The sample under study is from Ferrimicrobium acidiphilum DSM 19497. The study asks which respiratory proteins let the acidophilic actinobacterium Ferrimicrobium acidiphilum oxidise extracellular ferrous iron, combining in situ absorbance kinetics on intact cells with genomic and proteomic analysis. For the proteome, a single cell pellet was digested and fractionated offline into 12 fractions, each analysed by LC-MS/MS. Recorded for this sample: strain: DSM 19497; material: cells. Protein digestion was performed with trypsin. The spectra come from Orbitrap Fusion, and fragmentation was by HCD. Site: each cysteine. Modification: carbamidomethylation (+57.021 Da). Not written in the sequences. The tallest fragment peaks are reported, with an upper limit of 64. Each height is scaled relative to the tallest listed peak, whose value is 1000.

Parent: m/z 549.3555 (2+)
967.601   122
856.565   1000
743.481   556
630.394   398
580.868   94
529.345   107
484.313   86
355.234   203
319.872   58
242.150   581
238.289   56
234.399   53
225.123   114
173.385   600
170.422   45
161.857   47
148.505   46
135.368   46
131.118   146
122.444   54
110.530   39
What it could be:
* LQLLTVLAAR (probable)
Mods: none
Elemental formula: C50H92N14O13
Calculated monoisotopic mass: 1096.6968 Da
Share of listed intensity explained: 69%
Cleavages seen: 4 of 9
Protein: Putative ABC transporter ATP-binding protein YjjK (yjjK, A0A0D8FV61)
Position in protein: 402-411
Residues the ladder does not order: L1-Q2, V6-R10
Fragment ions: 225.123 b2-17; 242.150 b2; 355.234 b3; 529.345 y5; 630.394 y6; 743.481 y7; 856.565 y8; 967.601 y9-17